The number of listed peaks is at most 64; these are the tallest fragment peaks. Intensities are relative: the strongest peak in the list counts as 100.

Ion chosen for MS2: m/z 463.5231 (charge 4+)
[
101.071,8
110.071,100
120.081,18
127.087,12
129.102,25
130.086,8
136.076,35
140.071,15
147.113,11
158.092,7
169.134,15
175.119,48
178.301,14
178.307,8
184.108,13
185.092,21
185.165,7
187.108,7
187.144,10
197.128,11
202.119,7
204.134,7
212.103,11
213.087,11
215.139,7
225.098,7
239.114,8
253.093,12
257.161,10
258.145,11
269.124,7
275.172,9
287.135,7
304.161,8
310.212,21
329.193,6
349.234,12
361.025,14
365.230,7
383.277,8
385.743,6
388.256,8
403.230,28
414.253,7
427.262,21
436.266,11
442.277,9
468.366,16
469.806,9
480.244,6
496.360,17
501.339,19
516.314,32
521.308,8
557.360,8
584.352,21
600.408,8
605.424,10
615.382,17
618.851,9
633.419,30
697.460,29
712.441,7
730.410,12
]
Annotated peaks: 175.119 y1 +R, 304.161 y2 +E, 403.230 y3 +V, 202.119 y3²⁺, 516.314 y4 +I, 615.382 y5 +V, 730.410 y6 +D, 383.277 b3 +RLI, 496.360 b4 +L, 633.419 b5 +H, 385.743 b6²⁺ +H, 436.266 b7²⁺ +T, 618.851 b10²⁺ +LHD, 158.092 y1-NH3, 287.135 y2-NH3, 127.087 b2-NH3²⁺, 427.262 b7-H2O²⁺, 468.366 a4, 605.424 a5, 187.144 int(TL-CO), 197.128 int(TL-H2O), 215.139 int(TL), 225.098 int(HD-CO), 239.114 int(HT), 253.093 int(HD), 110.071 imm. H
Plausible peptides:
- RLILHHTLHDVIVER | very strong
Elemental formula: C83H139N27O21
Calculated mass: 1850.0639 Da
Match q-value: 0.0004
From protein: aldehyde dehydrogenase (NAD(+)) (O3P69_015102, A0AAW0T4V3)
Protein positions: 334-348
Species: Scylla paramamosain
Measured neutral mass: 1850.063 Da

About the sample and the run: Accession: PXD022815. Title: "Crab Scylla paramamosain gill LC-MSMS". This one is from Scylla paramamosain. Digestion protease: trypsin. Spectra were recorded on Orbitrap Fusion Lumos using HCD fragmentation.